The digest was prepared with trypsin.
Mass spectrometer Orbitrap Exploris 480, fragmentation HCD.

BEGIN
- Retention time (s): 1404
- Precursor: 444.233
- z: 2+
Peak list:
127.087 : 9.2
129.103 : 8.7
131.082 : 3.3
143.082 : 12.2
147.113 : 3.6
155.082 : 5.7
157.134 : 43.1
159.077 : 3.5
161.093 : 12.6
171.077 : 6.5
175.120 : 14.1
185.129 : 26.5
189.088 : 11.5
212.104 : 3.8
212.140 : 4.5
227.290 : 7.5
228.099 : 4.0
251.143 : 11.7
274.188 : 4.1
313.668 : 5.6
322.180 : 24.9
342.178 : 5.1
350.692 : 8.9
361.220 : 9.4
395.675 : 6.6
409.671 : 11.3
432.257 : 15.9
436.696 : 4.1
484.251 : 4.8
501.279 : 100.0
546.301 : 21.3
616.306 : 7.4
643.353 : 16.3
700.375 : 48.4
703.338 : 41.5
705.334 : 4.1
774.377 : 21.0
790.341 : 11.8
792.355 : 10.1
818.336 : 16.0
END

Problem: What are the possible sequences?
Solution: LASDPQTR
Est. probability: 99%

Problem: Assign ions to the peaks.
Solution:
131.082: internal AS-CO
157.134: a2
159.077: internal AS
175.120: y1
185.129: b2
251.143: y4++
484.251: y4-NH3
501.279: y4
616.306: y5
703.338: y6
774.377: y7

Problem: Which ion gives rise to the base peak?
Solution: The peak at m/z 501.279 belongs to y4, i.e. the last 4 residues (PQTR), charge 1+.

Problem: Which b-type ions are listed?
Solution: b2.

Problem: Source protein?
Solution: Peroxidase 57 (PER57, Q43729), residues 261 to 268.